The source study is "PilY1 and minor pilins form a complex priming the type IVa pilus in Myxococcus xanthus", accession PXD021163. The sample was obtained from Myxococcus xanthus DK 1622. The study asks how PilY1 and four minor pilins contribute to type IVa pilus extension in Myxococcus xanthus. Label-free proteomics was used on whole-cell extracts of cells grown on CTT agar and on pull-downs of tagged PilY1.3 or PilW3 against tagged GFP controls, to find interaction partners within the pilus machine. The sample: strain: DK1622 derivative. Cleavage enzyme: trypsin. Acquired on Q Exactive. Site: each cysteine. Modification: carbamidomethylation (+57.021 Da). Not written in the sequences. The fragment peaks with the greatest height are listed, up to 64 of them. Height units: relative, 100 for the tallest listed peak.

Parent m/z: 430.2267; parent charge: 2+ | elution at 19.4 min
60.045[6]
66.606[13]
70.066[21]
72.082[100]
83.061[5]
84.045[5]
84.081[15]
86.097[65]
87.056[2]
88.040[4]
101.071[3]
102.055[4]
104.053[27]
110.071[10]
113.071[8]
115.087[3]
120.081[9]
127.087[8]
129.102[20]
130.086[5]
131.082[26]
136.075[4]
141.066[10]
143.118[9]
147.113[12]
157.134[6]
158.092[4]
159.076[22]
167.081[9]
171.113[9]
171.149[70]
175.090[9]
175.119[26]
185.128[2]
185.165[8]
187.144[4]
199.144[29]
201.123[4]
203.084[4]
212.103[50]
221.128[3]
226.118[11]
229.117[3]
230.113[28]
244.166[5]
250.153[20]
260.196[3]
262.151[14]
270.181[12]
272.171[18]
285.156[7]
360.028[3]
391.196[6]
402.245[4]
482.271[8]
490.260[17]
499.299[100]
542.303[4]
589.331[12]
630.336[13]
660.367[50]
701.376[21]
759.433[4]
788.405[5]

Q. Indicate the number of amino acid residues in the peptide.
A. Residue count: 8.

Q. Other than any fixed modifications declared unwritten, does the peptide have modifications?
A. No, none.

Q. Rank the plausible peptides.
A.
1. ASAMPQVR | 99%

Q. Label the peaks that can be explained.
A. 60.045 is Imm-S, 70.066 is Imm-P, 72.082 is Imm-V, 84.045 is Imm-Q-NH3, 101.071 is Imm-Q, 104.053 is Imm-M, 131.082 is a2, 141.066 is b2-H2O, 158.092 is y1-NH3, 159.076 is b2, 175.090 is int(AM-CO), 175.119 is y1, 203.084 is int(AM), 212.103 is b3-H2O, 226.118 is int(PQ), 230.113 is b3, 250.153 is y4 2+, 402.245 is y3, 482.271 is y4-NH3, 499.299 is y4, 630.336 is y5, 701.376 is y6, 788.405 is y7
Probably co-isolated: VVAVVESR [z=2] - 199.144 is b2, 262.151 is y2, 270.181 is b3, 490.260 is y4, 589.331 is y5, 660.367 is y6, 759.433 is y7